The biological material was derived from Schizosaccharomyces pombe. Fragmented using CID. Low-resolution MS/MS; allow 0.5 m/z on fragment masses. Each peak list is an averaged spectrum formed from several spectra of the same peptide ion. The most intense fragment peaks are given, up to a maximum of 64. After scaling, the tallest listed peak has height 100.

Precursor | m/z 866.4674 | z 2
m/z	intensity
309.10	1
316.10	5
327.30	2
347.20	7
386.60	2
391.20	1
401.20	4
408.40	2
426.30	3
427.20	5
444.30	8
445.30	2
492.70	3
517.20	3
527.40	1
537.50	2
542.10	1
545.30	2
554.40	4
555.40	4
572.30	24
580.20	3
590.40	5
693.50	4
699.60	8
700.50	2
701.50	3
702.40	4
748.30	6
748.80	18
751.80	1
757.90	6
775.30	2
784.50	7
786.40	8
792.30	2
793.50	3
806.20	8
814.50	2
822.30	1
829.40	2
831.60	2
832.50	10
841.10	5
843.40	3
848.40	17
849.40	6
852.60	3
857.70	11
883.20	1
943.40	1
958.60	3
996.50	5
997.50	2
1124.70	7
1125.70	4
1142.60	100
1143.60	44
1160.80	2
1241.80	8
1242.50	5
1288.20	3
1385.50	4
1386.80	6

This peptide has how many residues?
17 amino acid residues.

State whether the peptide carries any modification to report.
No reportable modification.

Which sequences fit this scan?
{"FAQGSVPSSGIEKPTVK": "confident, 99%"}

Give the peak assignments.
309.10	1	none
316.10	5	none
327.30	2	none
347.20	7	none
386.60	2	none
391.20	1	none
401.20	4	none
408.40	2	none
426.30	3	y4-H2O
427.20	5	none
444.30	8	y4
445.30	2	y4 isotope
492.70	3	none
517.20	3	none
527.40	1	none
537.50	2	none
542.10	1	none
545.30	2	none
554.40	4	y5-H2O
555.40	4	none
572.30	24	y5 or b6-H2O
580.20	3	none
590.40	5	b6
693.50	4	none
699.60	8	none
700.50	2	none
701.50	3	y6
702.40	4	none
748.30	6	none
748.80	18	y15-H2O++ or y15-NH3++
751.80	1	none
757.90	6	none
775.30	2	none
784.50	7	none
786.40	8	none
792.30	2	none
793.50	3	none
806.20	8	none
814.50	2	y7
822.30	1	none
829.40	2	none
831.60	2	none
832.50	10	none
841.10	5	none
843.40	3	b9-H2O
848.40	17	none
849.40	6	none
852.60	3	none
857.70	11	prec-H2O++
883.20	1	none
943.40	1	none
958.60	3	y9
996.50	5	none
997.50	2	none
1124.70	7	y11-H2O
1125.70	4	none
1142.60	100	y11
1143.60	44	y11 isotope
1160.80	2	none
1241.80	8	y12
1242.50	5	none
1288.20	3	none
1385.50	4	none
1386.80	6	none

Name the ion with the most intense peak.
m/z 1142.60 is y11: the last 11 residues (PSSGIEKPTVK), charge 1+.